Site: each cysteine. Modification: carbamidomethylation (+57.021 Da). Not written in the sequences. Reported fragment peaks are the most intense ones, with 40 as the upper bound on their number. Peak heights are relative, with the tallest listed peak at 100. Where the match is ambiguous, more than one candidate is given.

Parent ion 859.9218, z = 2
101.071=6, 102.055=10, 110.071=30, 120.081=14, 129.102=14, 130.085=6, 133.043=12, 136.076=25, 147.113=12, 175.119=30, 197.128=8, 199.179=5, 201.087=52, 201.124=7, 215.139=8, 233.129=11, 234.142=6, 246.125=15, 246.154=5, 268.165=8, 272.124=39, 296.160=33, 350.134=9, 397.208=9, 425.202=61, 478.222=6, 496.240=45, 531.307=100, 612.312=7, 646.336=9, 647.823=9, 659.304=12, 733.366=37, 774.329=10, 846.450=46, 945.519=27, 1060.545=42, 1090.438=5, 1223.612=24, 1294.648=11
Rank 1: (-17.03)-QIAEAYDVLSDPMKR (confidence 99%)
Error: -3.2 ppm
Bonds covered: 10 of 14
Protein: DnaJ homolog subfamily B member 13 (DNAJB13, P59910)
Organism: Homo sapiens
Precursor neutral mass: 1717.829 Da
Order not shown by the fragments: Q1-A3, P12-K14
Fragment ions: 175.119 (y1), 531.307 (y4), 646.336 (y5), 733.366 (y6), 846.450 (y7), 945.519 (y8), 1060.545 (y9), 1223.612 (y10), 612.312 (y10(2+)), 1294.648 (y11), 647.823 (y11(2+)), 296.160 (b3), 425.202 (b4), 496.240 (b5), 659.304 (b6), 774.329 (b7), 197.128 (a2), 268.165 (a3), 397.208 (a4), 201.087 (int. AE), 201.124 (int. LS), 272.124 (int. AEA), 350.134 (int. AYD), 101.071 (imm Q), 102.055 (imm E), 136.076 (imm Y)

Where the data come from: The sample comes from Homo sapiens. Conditions of this sample: material: ejaculated spermatozoa. The digest was prepared with trypsin. Fragmentation by HCD.